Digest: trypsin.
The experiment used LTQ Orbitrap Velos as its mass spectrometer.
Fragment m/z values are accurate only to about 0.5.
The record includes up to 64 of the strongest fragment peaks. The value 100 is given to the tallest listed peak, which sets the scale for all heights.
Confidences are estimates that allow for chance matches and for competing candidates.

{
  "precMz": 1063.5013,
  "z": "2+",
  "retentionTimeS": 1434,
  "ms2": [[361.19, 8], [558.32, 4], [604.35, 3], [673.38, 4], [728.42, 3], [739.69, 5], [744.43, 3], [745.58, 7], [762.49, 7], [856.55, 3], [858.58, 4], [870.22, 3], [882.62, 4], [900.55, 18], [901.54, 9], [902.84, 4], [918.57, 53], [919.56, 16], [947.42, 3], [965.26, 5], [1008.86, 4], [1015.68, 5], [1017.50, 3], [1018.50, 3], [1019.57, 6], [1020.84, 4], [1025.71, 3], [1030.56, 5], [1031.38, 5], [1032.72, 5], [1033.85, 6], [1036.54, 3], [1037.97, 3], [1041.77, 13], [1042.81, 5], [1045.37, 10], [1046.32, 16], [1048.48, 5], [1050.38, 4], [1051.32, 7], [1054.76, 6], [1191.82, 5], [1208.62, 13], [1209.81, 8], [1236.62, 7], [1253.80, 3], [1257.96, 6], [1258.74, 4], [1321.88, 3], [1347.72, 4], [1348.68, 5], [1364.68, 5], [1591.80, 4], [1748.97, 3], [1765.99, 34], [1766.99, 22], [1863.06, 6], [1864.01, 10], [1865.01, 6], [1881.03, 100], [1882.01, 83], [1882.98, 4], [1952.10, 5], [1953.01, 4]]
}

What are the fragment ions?
1881.03 b17, 1882.01 b17 isotope, 918.57 y8, 1765.99 b16, 1766.99 b16 isotope, 900.55 y8-H2O, 919.56 y8 isotope, 1208.62 b11, 1864.01 b17-NH3, 361.19 y3, 1209.81 b11 isotope, 745.58 b7, 1236.62 y11-NH3, 1863.06 b17-H2O, 1865.01 b17-NH3 isotope, 1054.76 p-H2O 2+, 1364.68 y12-NH3, 1952.10 b18, 1015.68 y9-H2O, 1191.82 b11-NH3, 1348.68 b13-H2O, 1591.80 y14-NH3, 1953.01 b18 isotope, 1036.54 b9, 1748.97 b16-NH3, 604.35 y5, 856.55 b8-NH3, 728.42 b7-NH3, 1253.80 y11

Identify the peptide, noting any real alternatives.
* AMTTLNIQYGDSARQDDAR [0.99]